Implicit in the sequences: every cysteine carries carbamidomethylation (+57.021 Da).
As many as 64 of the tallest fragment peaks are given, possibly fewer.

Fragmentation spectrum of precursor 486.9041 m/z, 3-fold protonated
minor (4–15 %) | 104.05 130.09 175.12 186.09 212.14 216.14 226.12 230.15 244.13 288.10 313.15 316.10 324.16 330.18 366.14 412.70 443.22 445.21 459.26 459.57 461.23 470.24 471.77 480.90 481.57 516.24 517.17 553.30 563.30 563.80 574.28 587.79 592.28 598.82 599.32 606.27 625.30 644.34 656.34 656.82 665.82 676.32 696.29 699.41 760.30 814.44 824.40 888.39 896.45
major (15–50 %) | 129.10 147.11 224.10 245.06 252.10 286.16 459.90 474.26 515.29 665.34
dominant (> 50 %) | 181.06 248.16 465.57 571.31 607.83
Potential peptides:
1. M[+15.9949]D[-18.0106]ANSKDKPPETK: 90%
Modified residues: oxidation on M1 and dehydration on D2; Formula: C60H99N17O23S; Monoisotopic mass: 1457.6820 Da; Explained intensity: 82%; Bonds covered: 11 of 12; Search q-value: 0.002; Stretches of unproven order: P10-E11
Matched peaks:
  465.57 prec-CH4SO 3+
  571.31 y5
  181.06 b2-CH4SO
  607.83 y11 2+
  248.16 y2
  129.10 y1-H2O
  245.06 b2
  286.16 y5 2+
  474.26 y4
  252.10 b3-CH4SO
  147.11 y1
  515.29 y9 2+
  814.44 y7
  563.80 y10-NH3 2+
  480.90 prec-H2O 3+
  599.32 y11-NH3 2+
  606.27 b11 2+
  130.09 y1-NH3
  563.30 y10-H2O 2+
  699.41 y6
  598.82 y11-H2O 2+
  760.30 b7
  553.30 y5-H2O
  324.16 internal PPE
  104.05 Imm-M
  471.77 y8 2+
  445.21 internal NSKD
  316.10 b3
  696.29 b7-CH4SO
  459.26 internal SKDK
  230.15 y2-H2O
  216.14 internal SK
  888.39 b8
  824.40 b8-CH4SO
  656.34 y12 2+
  186.09 internal AN
  517.17 b5
  244.13 internal KD
  330.18 internal NSK
  366.14 b4-CH4SO
  288.10 a3

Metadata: The sample: run type: standard; material: synthetic tryptic peptide pool. MS instrument: Orbitrap Fusion ETD | fragmentation: HCD. Material: synthetic peptides.